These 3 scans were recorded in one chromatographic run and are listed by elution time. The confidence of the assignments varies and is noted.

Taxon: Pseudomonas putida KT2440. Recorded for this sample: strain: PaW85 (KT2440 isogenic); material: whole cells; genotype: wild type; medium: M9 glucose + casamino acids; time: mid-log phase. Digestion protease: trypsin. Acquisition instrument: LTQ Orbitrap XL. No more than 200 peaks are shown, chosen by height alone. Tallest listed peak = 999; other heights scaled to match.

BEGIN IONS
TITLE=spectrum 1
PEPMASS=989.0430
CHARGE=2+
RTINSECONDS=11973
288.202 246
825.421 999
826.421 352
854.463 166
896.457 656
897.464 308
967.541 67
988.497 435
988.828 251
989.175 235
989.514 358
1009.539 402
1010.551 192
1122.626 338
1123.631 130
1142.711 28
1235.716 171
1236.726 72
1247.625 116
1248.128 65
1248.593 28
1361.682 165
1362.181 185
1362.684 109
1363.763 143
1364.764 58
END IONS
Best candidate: VAEEALQLLLAPNTPSGPR as its M+1 isotope - 60% or IADEALQLLLAPNTPSGPR as its M+1 isotope - 30%
More than one sequence is compatible with the scan.
Explained peaks (top candidate):
825.421 y8
896.457 y9
1009.539 y10
826.421 y8 iso1
1122.626 y11
897.464 y9 iso1
1010.551 y10 iso1
1235.716 y12
854.463 b8
1363.763 y13
1123.631 y11 iso1
1236.726 y12 iso1
967.541 b9
1364.764 y13 iso1

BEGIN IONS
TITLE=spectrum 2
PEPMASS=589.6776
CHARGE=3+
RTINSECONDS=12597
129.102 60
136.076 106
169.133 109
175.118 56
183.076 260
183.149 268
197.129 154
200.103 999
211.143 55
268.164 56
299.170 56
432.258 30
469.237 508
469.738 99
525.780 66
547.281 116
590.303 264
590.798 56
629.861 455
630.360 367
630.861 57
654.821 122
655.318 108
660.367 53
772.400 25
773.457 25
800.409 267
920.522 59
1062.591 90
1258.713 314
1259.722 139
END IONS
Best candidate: AQVPIPVAAFLLN(+0.98)EKR - 98%
Precursor mass error: +1.1 ppm
Explained peaks:
200.103 b2
629.861 y11^2
630.360 y11^2 iso1
1258.713 y11
183.149 internal-PI-CO
183.076 b2-NH3
197.129 internal-VP
1259.722 y11 iso1
547.281 y4
169.133 internal-VP-CO
1062.591 y9
920.522 y7
630.861 y11^2 iso2
299.170 b3
268.164 internal-PVA
175.118 y1
211.143 internal-PI
660.367 y5
432.258 y3
773.457 y6

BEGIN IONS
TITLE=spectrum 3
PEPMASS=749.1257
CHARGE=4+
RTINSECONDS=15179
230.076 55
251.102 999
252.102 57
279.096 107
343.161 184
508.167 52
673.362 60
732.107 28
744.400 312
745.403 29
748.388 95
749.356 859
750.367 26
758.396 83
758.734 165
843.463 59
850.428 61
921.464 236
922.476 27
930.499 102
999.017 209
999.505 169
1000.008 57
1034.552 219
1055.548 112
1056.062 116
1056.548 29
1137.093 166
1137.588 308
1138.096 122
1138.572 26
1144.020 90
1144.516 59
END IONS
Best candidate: DYNDLVYLTADEKYAAIIADIKESMK as its M+1 isotope - 90%
Explained peaks:
251.102 a2
1137.588 y20^2 iso1
921.464 y8
1034.552 y9
999.017 y18^2
343.161 internal-NDL
1137.093 y20^2
758.734 y20^3 iso1
1138.096 y20^2 iso2
1055.548 y19^2
279.096 b2
758.396 y20^3
850.428 y7
252.102 a2 iso1
230.076 internal-ND
508.167 b4
922.476 y8 iso1